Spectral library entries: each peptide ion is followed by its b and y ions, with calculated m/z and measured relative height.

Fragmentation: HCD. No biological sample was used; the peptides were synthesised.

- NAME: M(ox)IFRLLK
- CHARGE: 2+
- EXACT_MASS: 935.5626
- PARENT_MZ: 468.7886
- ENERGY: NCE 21
	790.464:999 [b6]
	147.113:639 [y1]
	676.450:529 [y5]
	339.194:300 [b5++]
	261.127:150 [b2]
	260.197:110 [y2]
	395.736:100 [b6++]
	529.382:80 [y4]
	564.296:70 [b4]
	789.535:60 [y6]
	282.652:30 [b4++]
	373.281:30 [y3]
	408.195:30 [b3]

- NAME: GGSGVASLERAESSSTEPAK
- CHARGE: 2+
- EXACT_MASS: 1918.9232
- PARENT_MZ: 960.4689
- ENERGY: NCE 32
	315.203:999 [y3]
	1605.735:689 [b17]
	147.113:150 [y1]
	1114.549:110 [b12]
	1476.693:90 [b16]
	218.150:70 [y2]
	1562.766:70 [y15]
	444.245:60 [y4]
	806.389:60 [y8]
	914.469:50 [b10]
	1288.613:50 [b14]
	259.104:40 [b4]
	358.172:40 [b5]
	545.293:40 [y5]
	632.325:40 [y6]
	781.886:40 [y15++]
	1162.570:40 [y11]
	1375.645:40 [b15]
	1491.729:40 [y14]
	1773.825:40 [b19]
	719.357:30 [y7]
	746.368:30 [y14++]
	859.931:30 [y17++]
	903.447:30 [y18++]
	931.958:30 [y19++]
	1201.581:30 [b13]
	1291.612:30 [y12]
	429.209:20 [b6]
	803.371:20 [b17++]
	887.416:20 [b19++]
	935.432:20 [y9]
	985.506:20 [b11]
	1006.469:20 [y10]
	1404.697:20 [y13]
	516.241:10 [b7]
	758.368:10 [b9]

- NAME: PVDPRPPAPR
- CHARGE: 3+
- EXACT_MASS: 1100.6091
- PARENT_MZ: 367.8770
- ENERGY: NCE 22
	395.738:999 [y7++]
	312.155:220 [b3]
	502.785:40 [y9++]
	453.251:30 [y8++]
	537.314:30 [y5]
	197.128:20 [b2]

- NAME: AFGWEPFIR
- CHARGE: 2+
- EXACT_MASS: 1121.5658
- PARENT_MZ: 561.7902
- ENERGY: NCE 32
	904.468:999 [y7]
	532.324:749 [y4]
	661.367:360 [y5]
	847.446:160 [y6]
	219.113:150 [b2]
	175.119:110 [y1]
	276.134:70 [b3]
	288.203:50 [y2]
	435.271:20 [y3]
	462.214:20 [b4]
	591.256:20 [b5]
	1051.536:20 [y8]

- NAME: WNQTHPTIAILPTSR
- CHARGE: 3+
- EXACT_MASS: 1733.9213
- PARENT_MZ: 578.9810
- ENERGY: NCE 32
	460.251:999 [y4]
	573.336:330 [y5]
	1068.641:290 [y10]
	757.457:260 [y7]
	686.420:240 [y6]
	774.928:210 [y14++]
	230.629:180 [y4++]
	1049.516:130 [b9]
	1162.600:90 [b10]
	870.541:80 [y8]
	175.119:70 [y1]
	363.199:60 [y3]
	667.295:60 [b5]
	525.262:50 [b9++]
	603.354:50 [y11++]
	287.171:40 [y5++]
	301.130:40 [b2]
	971.588:40 [y9]
	262.151:30 [y2]
	433.201:30 [b7++]
	489.743:30 [b8++]
	534.824:30 [y10++]
	717.907:30 [y13++]
	865.395:30 [b7]
	1205.700:30 [y11]
	978.479:20 [b8]

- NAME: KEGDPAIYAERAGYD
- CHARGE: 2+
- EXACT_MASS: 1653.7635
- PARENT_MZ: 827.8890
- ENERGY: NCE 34
	1225.585:999 [y11]
	430.193:819 [b4]
	944.411:420 [y8]
	781.348:190 [y7]
	1057.495:140 [y9]
	581.268:130 [y5]
	1397.633:100 [y13]
	258.145:90 [b2]
	1128.532:90 [y10]
	315.166:80 [b3]
	598.283:80 [b6]
	711.367:80 [b7]
	710.310:60 [y6]
	1526.676:40 [y14]
	613.296:30 [y11++]
	761.370:30 [b14++]
	1340.612:30 [y12]
	297.108:20 [y2]
	615.809:20 [b11++]
	874.430:20 [b8]
	425.167:10 [y4]
	527.246:10 [b5]

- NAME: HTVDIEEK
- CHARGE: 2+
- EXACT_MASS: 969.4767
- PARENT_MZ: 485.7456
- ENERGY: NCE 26
	833.425:999 [y7]
	732.377:789 [y6]
	147.113:779 [y1]
	239.114:739 [b2]
	695.336:719 [b6]
	453.209:639 [b4]
	276.155:609 [y2]
	824.378:539 [b7]
	518.282:420 [y4]
	566.293:300 [b5]
	633.309:230 [y5]
	405.198:170 [y3]
	338.182:60 [b3]

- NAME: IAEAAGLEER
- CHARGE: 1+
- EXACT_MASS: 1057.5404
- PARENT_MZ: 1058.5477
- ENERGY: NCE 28
	745.384:999 [y7]
	304.162:919 [y2]
	175.119:779 [y1]
	513.267:250 [b6]
	626.351:170 [b7]
	755.393:120 [b8]
	884.436:100 [b9]
	603.310:90 [y5]
	385.208:80 [b4]
	433.204:70 [y3]
	674.347:70 [y6]
	456.245:60 [b5]
	874.427:50 [y8]
	314.171:40 [b3]
	546.288:40 [y4]
	185.128:30 [b2]

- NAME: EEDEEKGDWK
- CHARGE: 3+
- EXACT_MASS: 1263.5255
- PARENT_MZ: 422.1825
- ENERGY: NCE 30
	333.192:999 [y2]
	505.241:330 [y4]
	503.727:290 [y8++]
	147.113:200 [y1]
	633.336:100 [y5]
	317.171:80 [y5++]
	762.378:70 [y6]
	381.693:60 [y6++]
	446.214:50 [y7++]
	259.092:40 [b2]
	374.119:40 [b3]
	568.249:40 [y9++]
	448.219:30 [y3]
	891.421:10 [y7]

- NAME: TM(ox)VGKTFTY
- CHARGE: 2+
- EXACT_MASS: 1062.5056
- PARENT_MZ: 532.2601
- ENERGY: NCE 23
	815.430:999 [y7]
	249.090:679 [b2]
	716.361:500 [y6]
	182.081:370 [y1]
	882.439:270 [b8]
	441.723:250 [b8++]
	283.129:230 [y2]
	348.159:220 [b3]
	781.391:190 [b7]
	481.736:130 [y8++]
	962.465:40 [y8]
	391.199:30 [b7++]
	405.180:20 [b4]
	430.197:20 [y3]
	531.245:20 [y4]
	659.340:20 [y5]

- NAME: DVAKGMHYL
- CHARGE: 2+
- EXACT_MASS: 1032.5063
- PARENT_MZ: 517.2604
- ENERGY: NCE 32
	739.356:999 [b7]
	819.418:719 [y7]
	370.181:559 [b7++]
	215.103:539 [b2]
	620.286:500 [y5]
	295.165:410 [y2]
	748.381:340 [y6]
	410.213:310 [y7++]
	432.224:310 [y3]
	602.297:210 [b6]
	132.102:200 [y1]
	451.713:170 [b8++]
	374.694:120 [y6++]
	459.747:110 [y8++]
	286.140:70 [b3]
	902.419:60 [b8]
	471.256:50 [b5]

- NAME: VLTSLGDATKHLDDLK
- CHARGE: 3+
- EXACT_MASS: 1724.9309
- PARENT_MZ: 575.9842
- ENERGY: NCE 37
	260.197:999 [y2]
	213.160:649 [b2]
	147.113:539 [y1]
	740.394:509 [y6]
	606.815:360 [y11++]
	1212.622:310 [y11]
	757.409:300 [b8]
	663.357:260 [y12++]
	706.873:240 [y13++]
	603.335:230 [y5]
	375.224:210 [y3]
	490.251:190 [y4]
	868.489:160 [y7]
	969.536:160 [y8]
	1040.573:160 [y9]
	520.790:110 [y9++]
	578.304:80 [y10++]
	1155.600:70 [y10]
	314.207:60 [b3]
	813.938:50 [y15++]
	1325.706:50 [y12]
	302.171:40 [y5++]
	1412.738:30 [y13]
	370.701:20 [y6++]
	401.239:20 [b4]
	434.748:20 [y7++]
	485.272:20 [y8++]

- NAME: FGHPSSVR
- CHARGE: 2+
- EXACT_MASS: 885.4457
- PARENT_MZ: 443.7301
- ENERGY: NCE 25
	545.304:999 [y5]
	341.685:470 [y6++]
	342.156:440 [b3]
	370.196:100 [y7++]
	448.251:40 [y4]
	175.119:30 [y1]
	273.156:30 [y5++]
	682.363:20 [y6]